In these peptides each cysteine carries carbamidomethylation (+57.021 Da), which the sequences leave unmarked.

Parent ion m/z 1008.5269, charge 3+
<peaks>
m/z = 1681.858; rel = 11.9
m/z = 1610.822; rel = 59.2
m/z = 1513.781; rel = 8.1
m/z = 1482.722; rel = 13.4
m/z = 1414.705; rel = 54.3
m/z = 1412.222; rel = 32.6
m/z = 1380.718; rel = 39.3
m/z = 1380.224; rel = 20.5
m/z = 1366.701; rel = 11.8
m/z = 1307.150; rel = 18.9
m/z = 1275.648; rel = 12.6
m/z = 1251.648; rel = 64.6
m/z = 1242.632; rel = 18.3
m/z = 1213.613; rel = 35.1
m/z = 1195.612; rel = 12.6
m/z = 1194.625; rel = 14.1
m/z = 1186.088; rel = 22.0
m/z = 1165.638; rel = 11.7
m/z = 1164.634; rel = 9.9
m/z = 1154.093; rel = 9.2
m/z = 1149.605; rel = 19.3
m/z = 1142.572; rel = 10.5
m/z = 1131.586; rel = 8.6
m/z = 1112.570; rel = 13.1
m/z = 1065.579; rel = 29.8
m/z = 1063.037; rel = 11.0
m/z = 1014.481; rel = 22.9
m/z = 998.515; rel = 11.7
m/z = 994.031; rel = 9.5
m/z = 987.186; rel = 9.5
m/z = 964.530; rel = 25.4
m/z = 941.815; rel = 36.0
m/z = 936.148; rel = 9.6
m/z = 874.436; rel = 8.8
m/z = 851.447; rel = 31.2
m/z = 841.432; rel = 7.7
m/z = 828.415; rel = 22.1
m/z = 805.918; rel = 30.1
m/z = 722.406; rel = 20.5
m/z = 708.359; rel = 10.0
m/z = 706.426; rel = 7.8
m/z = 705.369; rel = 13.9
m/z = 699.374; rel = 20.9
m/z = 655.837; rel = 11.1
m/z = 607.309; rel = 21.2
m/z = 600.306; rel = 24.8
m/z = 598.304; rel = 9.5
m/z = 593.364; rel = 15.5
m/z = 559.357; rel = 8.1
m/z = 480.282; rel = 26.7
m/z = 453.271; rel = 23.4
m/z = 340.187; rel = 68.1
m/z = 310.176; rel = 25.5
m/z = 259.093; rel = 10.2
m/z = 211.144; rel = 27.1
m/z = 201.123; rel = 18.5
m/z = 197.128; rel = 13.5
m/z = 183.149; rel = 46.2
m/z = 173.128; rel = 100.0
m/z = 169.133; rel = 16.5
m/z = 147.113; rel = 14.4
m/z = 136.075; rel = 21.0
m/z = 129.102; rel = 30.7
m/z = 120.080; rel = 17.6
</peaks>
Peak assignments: 173.128: a2 | 340.187: internal PLE | 1251.648: y11 | 1610.822: y14 | 1414.705: y12 | 183.149: internal PL-CO | 1380.718: y25-CH4SO(2+)+i | 941.815: y25(3+) | 1412.222: y25(2+) | 851.447: y7 | 129.102: y1-H2O | 805.918: y14(2+) | 1065.579: y9 | 211.144: internal PL | 480.282: y4 | 310.176: y2 | 964.530: y8 | 600.306: internal PLEIM[+15.9949] | 453.271: internal PLEI | 1186.088: y21(2+) | 136.075: Imm-Y | 699.374: internal PLEIM[+15.9949]V | 722.406: y6 | 1380.224: y25-CH4SO(2+) | 1307.150: y23(2+) | 201.123: b2 | 1242.632: y22(2+) | 169.133: internal VP-CO | 593.364: y5 | 147.113: y1 | 1194.625: y10 | 197.128: internal VP | 1112.570: y20(2+) | 1681.858: y15 | 998.515: y18(2+) | 1063.037: y19(2+) | 1142.572: b21-H2O(2+) | 259.093: internal EE | 987.186: prec-CH4SO(3+) | 1154.093: y21-CH4SO(2+) | 1513.781: y13 | 841.432: y15(2+)
Matches:
1. TVPLEIM[+15.9949]VEGEKAPVYGETLEELGLYK (0.99)
Chemical formula: C137H219N29O45S | Calculated mass: 3022.5461 Da | Matched intensity: 78% | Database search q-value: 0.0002 | Residues the ladder does not order: T1-V2, P3-L4, G10-K12, G24-L25

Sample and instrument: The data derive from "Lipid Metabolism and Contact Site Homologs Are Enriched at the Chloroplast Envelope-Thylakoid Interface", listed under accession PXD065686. Organism of origin: Lathyrus oleraceus. Sample conditions: material: chloroplast membrane fraction; extract: sucrose gradient membrane fraction, in-gel tryptic digest. The proteins had been digested by trypsin. Data were collected on Orbitrap Eclipse.